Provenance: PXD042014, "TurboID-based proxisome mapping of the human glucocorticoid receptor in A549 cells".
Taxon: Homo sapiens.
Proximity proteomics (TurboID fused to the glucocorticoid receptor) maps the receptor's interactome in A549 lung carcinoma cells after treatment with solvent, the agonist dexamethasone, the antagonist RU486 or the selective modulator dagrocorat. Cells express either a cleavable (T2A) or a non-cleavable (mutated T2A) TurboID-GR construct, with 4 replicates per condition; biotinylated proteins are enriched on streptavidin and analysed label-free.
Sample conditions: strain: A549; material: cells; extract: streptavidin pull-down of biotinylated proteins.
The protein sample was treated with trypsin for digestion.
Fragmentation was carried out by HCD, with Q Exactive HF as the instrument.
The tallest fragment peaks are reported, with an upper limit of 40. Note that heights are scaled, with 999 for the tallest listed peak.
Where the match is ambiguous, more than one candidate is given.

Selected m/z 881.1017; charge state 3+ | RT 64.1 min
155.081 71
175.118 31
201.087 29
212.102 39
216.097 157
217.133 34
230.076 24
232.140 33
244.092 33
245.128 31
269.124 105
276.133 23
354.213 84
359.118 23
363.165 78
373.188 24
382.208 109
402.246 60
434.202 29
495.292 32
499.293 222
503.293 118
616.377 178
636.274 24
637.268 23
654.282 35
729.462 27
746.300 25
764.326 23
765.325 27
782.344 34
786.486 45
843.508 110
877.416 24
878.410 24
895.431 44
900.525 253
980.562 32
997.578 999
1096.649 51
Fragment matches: internal PG 155.08, y1 175.12, internal PGG 212.10, b2 216.10, internal DN 230.08, y2 232.14, internal NE 244.09, internal PGGG 269.12, internal QF 276.13, internal DNE 359.12, b3 363.17, internal PGGGI 382.21, y4 402.25, b4 434.20, internal PGGGII 495.29, y11 2+ 499.29, y5 503.29, y6 616.38, b6-H2O 636.27, b6 654.28, y7 729.46, b7-NH3 765.33, b7 782.34, y8 786.49, y9 843.51, b8-H2O 877.42, b8-NH3 878.41, b8 895.43, y10 900.53, y11 997.58, y12 1096.65
Assignment: SQFAGYQLYDNEEVPGGGIITGIGR - 99%
PTMs: none | Formula: C117H177N31O39 | Monoisotopic mass: 2640.2820 Da | Matched intensity: 91% | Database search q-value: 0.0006 | Protein match: Methylcrotonoyl-CoA carboxylase beta chain, mitochondrial (MCCC2, Q9HCC0) | Protein positions: 101-125 | Taxon: Homo sapiens | Stretches of unproven order: S1-Q2, G5-Y6, Y9-E13, G22-I23